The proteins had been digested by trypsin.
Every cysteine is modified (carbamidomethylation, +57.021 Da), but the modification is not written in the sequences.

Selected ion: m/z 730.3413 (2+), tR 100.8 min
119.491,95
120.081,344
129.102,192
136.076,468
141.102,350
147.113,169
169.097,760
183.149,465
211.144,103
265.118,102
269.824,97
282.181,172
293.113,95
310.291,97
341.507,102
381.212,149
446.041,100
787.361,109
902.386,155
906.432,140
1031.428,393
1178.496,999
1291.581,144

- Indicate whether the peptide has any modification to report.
  Negative.

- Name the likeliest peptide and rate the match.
  APIFEDYNEYAK [confident]

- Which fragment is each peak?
  immonium F 120.081
y1-H2O 129.102
immonium Y 136.076
a2 141.102
y1 147.113
b2 169.097
int PI-CO 183.149
int PI 211.144
int EY-CO 265.118
b3 282.181
int EY 293.113
y3 381.212
y6 787.361
y7 902.386
y8 1031.428
y9 1178.496
y10 1291.581

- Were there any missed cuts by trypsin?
  Missed sites: 0.

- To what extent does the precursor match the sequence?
  From the calculated m/z, 730.3406, an error of +0.9 ppm follows.

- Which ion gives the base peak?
  m/z 1178.496 is identified as y9, representing the last 9 residues (FEDYNEYAK), charge 1+.

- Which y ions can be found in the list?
  y1, y3, y6, y7, y8, y9 and y10.